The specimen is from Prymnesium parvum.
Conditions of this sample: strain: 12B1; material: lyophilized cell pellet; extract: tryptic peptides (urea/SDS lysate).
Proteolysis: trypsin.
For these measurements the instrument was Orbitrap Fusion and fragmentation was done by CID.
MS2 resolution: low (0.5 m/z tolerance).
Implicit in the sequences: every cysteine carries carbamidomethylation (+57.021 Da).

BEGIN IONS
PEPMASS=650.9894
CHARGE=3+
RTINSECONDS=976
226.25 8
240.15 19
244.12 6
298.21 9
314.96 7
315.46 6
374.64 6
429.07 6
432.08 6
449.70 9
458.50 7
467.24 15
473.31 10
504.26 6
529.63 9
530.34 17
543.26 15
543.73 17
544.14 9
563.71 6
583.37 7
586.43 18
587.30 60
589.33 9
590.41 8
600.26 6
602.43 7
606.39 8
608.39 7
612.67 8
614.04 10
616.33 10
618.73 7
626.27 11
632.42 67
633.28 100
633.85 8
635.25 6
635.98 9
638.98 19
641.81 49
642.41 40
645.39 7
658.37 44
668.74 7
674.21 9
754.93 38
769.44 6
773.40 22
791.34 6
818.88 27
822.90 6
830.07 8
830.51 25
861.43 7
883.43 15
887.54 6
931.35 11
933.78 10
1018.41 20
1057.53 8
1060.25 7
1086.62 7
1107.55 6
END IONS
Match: NAEKPKPPASTGDAGGPSNR 99%
Elemental formula: C80H131N27O30
Precursor error: -4.7 ppm
Cleavages seen: 12 of 19
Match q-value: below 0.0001
Residues whose order the peaks leave open: N1-A2, P5-K6, P7-A9, P17-R20
Labelled peaks: y4+ 473.31, y5+ 530.34, y6+ 587.30, y7+ 658.37, y8+ 773.40, y9+ 830.51, y10+ 931.35, y11+ 1018.41, y14++ 641.81, y16++ 754.93, y17++ 818.88, y18++ 883.43, b9++ 467.24, b3-NH3+ 298.21, b18-H2O++ 822.90